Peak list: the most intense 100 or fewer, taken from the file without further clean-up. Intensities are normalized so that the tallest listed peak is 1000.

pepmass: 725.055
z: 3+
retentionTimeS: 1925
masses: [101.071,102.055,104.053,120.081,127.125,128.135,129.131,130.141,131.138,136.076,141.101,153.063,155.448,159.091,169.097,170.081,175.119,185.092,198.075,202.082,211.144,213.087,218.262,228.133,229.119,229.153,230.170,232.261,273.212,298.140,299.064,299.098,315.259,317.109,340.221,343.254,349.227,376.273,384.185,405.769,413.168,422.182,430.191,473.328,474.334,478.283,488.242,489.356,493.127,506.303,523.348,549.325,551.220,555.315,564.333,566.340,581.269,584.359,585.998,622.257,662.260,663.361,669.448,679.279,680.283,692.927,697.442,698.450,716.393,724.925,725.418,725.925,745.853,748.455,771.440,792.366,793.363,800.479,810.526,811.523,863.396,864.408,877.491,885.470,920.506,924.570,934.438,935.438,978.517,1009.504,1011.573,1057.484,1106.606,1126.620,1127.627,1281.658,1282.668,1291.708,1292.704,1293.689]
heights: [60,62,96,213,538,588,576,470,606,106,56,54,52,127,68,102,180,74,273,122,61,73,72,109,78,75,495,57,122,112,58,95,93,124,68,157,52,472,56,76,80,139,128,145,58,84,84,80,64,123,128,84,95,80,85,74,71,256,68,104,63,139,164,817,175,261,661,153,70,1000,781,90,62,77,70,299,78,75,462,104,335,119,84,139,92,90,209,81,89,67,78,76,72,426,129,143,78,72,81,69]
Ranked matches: {"[TMT6plex]-IGPSILNSDLAALGAEC[Carbamidomethyl]SR": 0.99}
Formula: C89[13C]4H158N25[15N]O31S; Monoisotopic mass: 2172.1412 Da; Share of listed intensity explained: 52%; Backbone bonds with an ion: 14 of 18; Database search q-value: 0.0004; From protein: Ribulose-phosphate 3-epimerase (RPEL1, A0A8V0Y4F2); Protein positions: 7-25; Species: Gallus gallus; Observed mass: 2172.143 Da
Interpreted peaks: y1 = 175.119, y3 = 422.182, y4 = 551.220, y5 = 622.257, y6 = 679.279, y7 = 792.366, y8 = 863.396, y9 = 934.438, b1 = 343.254, b4 = 584.359, b5 = 697.442, b6 = 810.526, b7 = 924.570, b9 = 1126.620, y6-NH3 = 662.260, a1 = 315.259, a5 = 669.448, internal NSD-H2O = 299.098, internal NSD = 317.109, internal LNSD = 430.191, Imm-E = 102.055, tag ion = 230.170, tag reporter = 127.125, tag reporter = 128.135, tag reporter = 129.131, tag reporter = 130.141, tag reporter = 131.138, y6 M+1 = 680.283, b5 M+1 = 698.450, y7 M+1 = 793.363, b6 M+1 = 811.523, y9 M+1 = 935.438, b9 M+1 = 1127.627

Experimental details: In terms of species, the sample is from Gallus gallus. Recorded for this sample: strain: specific-pathogen-free chicken; material: bursa of Fabricius; fraction: 5. Proteolysis: trypsin. Instrument: Q Exactive Plus (fragmentation by HCD).